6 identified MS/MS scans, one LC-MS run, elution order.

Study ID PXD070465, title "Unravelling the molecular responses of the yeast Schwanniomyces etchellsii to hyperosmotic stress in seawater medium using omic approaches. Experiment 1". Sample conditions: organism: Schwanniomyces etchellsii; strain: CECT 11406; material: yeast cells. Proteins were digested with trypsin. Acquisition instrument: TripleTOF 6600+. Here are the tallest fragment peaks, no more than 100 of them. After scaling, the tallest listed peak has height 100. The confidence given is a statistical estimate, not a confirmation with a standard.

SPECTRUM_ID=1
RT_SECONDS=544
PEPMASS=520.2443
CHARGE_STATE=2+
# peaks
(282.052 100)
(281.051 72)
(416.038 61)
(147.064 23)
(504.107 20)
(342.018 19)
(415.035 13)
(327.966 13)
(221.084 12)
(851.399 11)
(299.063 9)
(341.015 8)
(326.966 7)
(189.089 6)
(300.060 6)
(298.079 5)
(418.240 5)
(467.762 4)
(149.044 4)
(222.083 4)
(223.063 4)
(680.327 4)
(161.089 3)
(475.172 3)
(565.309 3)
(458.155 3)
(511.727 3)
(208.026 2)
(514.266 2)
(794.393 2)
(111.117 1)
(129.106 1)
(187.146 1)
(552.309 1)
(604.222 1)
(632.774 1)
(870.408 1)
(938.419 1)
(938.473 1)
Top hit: TSGNDFGVSR
Est. probability: 0.90
Mods: none
Chemical formula: C42H66N14O17
Order not shown by the fragments: G7-R10
What each peak is:
418.24	y4
565.31	y5 +F
680.33	y6 +D
794.39	y7 +N
851.40	y8 +G
938.42	y9 +S
189.09	b2 +TS
475.17	b5 +GND
458.16	b5-NH3
161.09	a2
511.73	p-NH3++

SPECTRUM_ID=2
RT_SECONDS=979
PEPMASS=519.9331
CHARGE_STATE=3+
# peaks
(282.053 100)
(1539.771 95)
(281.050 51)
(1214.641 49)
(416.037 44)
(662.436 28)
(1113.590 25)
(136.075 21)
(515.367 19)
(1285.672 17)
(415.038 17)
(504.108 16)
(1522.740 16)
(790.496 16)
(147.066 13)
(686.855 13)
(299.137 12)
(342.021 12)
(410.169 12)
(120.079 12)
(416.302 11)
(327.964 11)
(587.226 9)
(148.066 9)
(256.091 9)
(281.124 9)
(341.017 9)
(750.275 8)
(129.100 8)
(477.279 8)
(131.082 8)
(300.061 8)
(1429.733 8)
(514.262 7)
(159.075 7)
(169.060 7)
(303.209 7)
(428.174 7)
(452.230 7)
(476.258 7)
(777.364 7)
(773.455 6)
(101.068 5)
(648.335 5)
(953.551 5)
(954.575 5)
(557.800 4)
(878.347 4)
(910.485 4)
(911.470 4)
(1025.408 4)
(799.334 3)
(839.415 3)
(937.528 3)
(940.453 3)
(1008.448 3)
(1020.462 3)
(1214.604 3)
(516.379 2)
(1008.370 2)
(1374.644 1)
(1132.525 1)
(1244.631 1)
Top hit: QGSATC(cam)YQFVLRK
Est. probability: 0.99
Mods: carbamidomethylation on C6
Chemical formula: C68H108N20O20S
Order not shown by the fragments: R12-K13
What each peak is:
303.21	y2 +RK
416.30	y3 +L
515.37	y4 +V
662.44	y5 +F
790.50	y6 +Q
953.55	y7 +Y
477.28	y7++
1113.59	y8 +C(cam)
1214.64	y9 +T
1285.67	y10 +A
686.86	y11++ +S
1429.73	y12 +G
773.46	y6-NH3
169.06	b2-NH3
256.09	b3-NH3
428.17	b5-NH3
587.23	b6-H2O
750.28	b7-H2O
878.35	b8-H2O
1025.41	b9-H2O
514.26	p-NH3+++
120.08	imm F
136.08	imm Y

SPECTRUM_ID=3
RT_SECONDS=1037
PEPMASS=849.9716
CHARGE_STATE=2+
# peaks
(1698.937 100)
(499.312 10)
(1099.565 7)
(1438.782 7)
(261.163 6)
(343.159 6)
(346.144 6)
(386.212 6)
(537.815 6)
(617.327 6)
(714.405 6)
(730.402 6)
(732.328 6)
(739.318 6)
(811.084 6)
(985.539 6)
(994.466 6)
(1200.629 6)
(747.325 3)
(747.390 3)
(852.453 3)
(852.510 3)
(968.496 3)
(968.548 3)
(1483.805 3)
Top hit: KSLGLTNPGTIENLNK
Est. probability: 0.90
Mods: none
Chemical formula: C73H127N21O25
Order not shown by the fragments: K1-S2, L3-L5, P8-T10, E12-L14, N15-K16
What each peak is:
617.33	y5
730.40	y6 +I
985.54	y9 +PGT
1099.57	y10 +N
1200.63	y11 +T
1483.81	y14 +LGL
714.41	b7
1438.78	b14
968.50	y9-NH3
1698.94	p

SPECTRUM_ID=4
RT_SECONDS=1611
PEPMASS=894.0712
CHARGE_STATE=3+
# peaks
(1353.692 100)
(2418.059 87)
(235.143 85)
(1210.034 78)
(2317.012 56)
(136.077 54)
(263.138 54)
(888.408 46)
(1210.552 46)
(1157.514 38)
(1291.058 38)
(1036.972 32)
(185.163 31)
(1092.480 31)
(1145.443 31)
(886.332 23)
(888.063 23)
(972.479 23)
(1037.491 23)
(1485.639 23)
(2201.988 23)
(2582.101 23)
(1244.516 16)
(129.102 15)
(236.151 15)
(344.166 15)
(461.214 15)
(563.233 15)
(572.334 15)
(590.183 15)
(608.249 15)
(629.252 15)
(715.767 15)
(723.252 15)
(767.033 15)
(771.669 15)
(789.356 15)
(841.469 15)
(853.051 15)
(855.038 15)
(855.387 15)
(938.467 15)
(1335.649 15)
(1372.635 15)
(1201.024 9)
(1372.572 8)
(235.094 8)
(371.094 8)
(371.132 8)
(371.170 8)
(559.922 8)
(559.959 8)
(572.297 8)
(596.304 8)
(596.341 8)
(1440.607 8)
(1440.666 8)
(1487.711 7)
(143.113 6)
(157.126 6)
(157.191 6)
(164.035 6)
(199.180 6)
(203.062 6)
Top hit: VYTDEETDEIIKVMQEQHQEES
Est. probability: 0.90
Mods: none
Chemical formula: C112H174N28O46S
Order not shown by the fragments: E6-I11, M14-Q17, H18-E20, E21-S22
What each peak is:
235.09	y2 +ES
629.25	y5 +HQE
1145.44	y9
1244.52	y10 +V
1372.64	y11 +K
1036.97	y17++
2201.99	y18 +E
2317.01	y19 +D
2418.06	y20 +T
1291.06	y21++ +Y
263.14	b2 +VY
608.25	b5 +TDE
1092.48	y18-H2O++
1201.02	y20-NH3++
235.14	a2
888.06	p-H2O+++
136.08	imm Y

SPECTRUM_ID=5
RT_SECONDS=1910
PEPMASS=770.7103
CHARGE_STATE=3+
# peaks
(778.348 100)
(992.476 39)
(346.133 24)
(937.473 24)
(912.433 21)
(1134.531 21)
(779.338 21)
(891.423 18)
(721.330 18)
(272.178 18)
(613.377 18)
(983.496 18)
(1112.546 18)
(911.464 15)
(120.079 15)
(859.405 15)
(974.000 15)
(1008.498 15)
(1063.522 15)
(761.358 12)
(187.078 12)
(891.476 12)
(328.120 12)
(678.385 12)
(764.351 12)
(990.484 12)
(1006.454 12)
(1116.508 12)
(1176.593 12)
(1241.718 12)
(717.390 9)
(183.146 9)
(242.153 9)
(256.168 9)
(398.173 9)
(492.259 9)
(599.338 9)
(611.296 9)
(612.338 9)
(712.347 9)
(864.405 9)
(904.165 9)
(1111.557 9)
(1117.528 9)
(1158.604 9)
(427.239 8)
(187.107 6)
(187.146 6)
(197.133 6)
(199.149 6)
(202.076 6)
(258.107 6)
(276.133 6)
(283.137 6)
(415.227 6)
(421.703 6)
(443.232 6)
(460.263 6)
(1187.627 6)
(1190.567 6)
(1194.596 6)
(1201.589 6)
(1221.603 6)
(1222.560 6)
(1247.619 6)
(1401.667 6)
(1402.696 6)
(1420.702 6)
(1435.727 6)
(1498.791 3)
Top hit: SGNSPPFTAFQLATIGNDGYPR
Est. probability: 0.90
Mods: none
Chemical formula: C103H152N28O33
Order not shown by the fragments: S1-S4, P5-A9, N17-D18, G19-R22
What each peak is:
492.26	y4
721.33	y6 +ND
778.35	y7 +G
891.42	y8 +I
992.48	y9 +T
1063.52	y10 +A
1176.59	y11 +L
346.13	b4
859.41	b9
1006.45	b10 +F
1134.53	b11 +Q
1247.62	b12 +L
1158.60	y11-H2O
974.00	y18-H2O++
328.12	b4-H2O
1116.51	b11-H2O
1401.67	b14-H2O
276.13	int(FQ)
443.23	int(PPFT)
120.08	imm F

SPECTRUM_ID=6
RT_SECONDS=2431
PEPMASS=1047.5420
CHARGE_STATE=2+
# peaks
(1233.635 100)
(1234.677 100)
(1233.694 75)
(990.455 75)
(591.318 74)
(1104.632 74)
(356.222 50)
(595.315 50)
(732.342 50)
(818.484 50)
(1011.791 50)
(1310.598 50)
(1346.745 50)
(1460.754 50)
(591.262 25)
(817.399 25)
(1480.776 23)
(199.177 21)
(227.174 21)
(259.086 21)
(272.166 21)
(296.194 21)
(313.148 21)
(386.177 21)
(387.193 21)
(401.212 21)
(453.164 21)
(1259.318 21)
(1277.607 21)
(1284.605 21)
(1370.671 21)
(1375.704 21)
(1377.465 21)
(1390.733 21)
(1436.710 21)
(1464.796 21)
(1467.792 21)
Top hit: LLEYDNIEGMVLLSELSR
Est. probability: 0.90
Mods: none
Chemical formula: C92H152N22O31S
Order not shown by the fragments: Y4-D5, E8-V11, S14-R18
What each peak is:
591.32	y5
1233.64	y11
1346.75	y12 +I
1460.75	y13 +N
227.17	b2 +LL
356.22	b3 +E
1277.61	b11
199.18	a2